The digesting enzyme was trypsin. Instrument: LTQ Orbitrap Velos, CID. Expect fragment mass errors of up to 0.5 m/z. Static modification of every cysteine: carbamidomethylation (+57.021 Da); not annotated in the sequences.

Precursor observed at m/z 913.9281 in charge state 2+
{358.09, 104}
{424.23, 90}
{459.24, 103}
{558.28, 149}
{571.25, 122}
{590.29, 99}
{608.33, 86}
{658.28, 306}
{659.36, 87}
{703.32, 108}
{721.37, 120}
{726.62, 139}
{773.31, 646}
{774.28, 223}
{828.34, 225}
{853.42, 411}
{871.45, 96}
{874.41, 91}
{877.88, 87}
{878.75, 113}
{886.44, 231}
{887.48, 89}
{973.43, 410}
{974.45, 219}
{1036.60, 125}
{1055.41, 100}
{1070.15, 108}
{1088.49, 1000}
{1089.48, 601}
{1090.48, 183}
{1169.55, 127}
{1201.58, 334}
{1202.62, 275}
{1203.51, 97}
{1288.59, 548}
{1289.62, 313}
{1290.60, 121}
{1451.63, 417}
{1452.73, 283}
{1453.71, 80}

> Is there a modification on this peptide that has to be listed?
No modifications to list.

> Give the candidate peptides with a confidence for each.
EFVYSIDSLDSFNYK [confident]

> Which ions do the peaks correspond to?
424.23 (y3), 571.25 (y4), 658.28 (y5), 773.31 (y6), 886.44 (y7), 973.43 (y8), 1088.49 (y9), 1201.58 (y10), 1288.59 (y11), 1451.63 (y12), 726.62 (y12(2+)), 1169.55 (b10), 358.09 (b3-H2O), 608.33 (b5-H2O), 721.37 (b6-H2O), 659.36 (y5 13C), 774.28 (y6 13C), 887.48 (y7 13C), 974.45 (y8 13C), 1089.48 (y9 13C), 1202.62 (y10 13C), 1289.62 (y11 13C), 1452.73 (y12 13C)

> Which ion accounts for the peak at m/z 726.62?
mz=726.62; ion=y12(2+); description=the last 12 residues (YSIDSLDSFNYK), charge 2+

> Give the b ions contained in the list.
b10.